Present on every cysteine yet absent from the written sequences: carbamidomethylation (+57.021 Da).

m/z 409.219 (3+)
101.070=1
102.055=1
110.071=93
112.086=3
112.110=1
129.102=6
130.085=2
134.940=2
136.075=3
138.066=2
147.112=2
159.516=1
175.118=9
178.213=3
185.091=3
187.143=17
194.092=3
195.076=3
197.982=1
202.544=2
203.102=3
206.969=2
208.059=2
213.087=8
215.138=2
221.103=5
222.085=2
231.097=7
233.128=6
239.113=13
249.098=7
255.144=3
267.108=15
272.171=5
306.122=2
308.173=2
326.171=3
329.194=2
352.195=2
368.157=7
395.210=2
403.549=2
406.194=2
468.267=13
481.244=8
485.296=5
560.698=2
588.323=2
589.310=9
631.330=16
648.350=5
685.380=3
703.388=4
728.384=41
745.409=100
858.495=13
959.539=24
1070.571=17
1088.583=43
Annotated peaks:
ion	m/z
y1	175.118
y2	272.171
y4	485.296
y5	648.350
y6	745.409
y7	858.495
y8	959.539
y9	1088.583
b2	267.108
b3	368.157
b4	481.244
y2-NH3	255.144
y4-NH3	468.267
y5-NH3	631.330
y6-NH3	728.384
y9-H2O	1070.571
b2-H2O	249.098
a2	239.113
precursor-NH3+++	403.549
internal-TL-CO	187.143
internal-ET-CO	203.102
internal-ET-H2O	213.087
internal-TL	215.138
internal-ET	231.097
imm E	102.055
imm H	110.071
imm R-NH3	112.086
imm Y	136.075
Leading candidate: HETLPYGRPR
Confidence in the match: 99%
Not ruled out: -
Share of listed intensity explained: 85%; Backbone bonds with an ion: 8 of 9; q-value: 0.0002; Measured neutral mass: 1224.635 Da; Order taken from the database: G7-R8

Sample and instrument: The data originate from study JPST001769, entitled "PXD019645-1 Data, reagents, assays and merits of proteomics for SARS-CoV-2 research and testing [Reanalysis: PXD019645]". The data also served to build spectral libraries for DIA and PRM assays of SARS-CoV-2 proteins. Cleavage enzyme: trypsin. Instrument = Orbitrap Fusion Lumos.